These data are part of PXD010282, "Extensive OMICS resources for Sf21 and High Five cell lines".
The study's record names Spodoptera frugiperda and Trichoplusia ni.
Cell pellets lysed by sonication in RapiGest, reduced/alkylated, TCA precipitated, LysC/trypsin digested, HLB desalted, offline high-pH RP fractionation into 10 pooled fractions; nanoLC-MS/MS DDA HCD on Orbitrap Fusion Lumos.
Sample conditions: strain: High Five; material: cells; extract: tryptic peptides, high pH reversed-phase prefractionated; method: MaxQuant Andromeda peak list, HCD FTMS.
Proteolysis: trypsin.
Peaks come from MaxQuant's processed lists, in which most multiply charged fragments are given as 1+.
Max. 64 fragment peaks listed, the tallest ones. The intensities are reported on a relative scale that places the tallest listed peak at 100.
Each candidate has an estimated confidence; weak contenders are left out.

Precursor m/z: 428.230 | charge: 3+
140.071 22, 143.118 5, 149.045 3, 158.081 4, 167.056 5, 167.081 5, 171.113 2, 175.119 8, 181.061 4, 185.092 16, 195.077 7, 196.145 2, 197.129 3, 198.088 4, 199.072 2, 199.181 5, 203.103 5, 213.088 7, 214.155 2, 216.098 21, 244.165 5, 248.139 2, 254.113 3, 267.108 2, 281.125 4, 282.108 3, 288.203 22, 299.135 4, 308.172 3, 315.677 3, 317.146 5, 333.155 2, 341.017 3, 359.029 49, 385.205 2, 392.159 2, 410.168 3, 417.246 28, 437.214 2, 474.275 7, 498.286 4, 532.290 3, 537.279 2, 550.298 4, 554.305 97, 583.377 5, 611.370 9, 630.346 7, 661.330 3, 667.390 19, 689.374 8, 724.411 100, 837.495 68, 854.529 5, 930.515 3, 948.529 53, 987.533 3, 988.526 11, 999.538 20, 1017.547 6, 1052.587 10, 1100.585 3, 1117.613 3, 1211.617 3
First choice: ETSQLGLHELR
Confidence: firm
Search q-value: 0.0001
Precursor neutral mass: 1281.668 Da
Order taken from the database: E1-T2, S3-Q4
Peak labels: 143.118 LG-CO internal; 171.113 LG internal; 175.119 y1; 198.088 SQ-H2O internal; 203.103 a2; 213.088 b2-H2O; 216.098 SQ internal; 267.108 HE internal; 288.203 y2; 299.135 TSQ-H2O internal; 308.172 GLH internal; 317.146 TSQ internal; 417.246 y3; 437.214 GLHE internal; 474.275 y8-H2O++; 537.279 y4-NH3; 554.305 y4; 667.390 y5; 724.411 y6; 837.495 y7; 948.529 y8-NH3; 1052.587 y9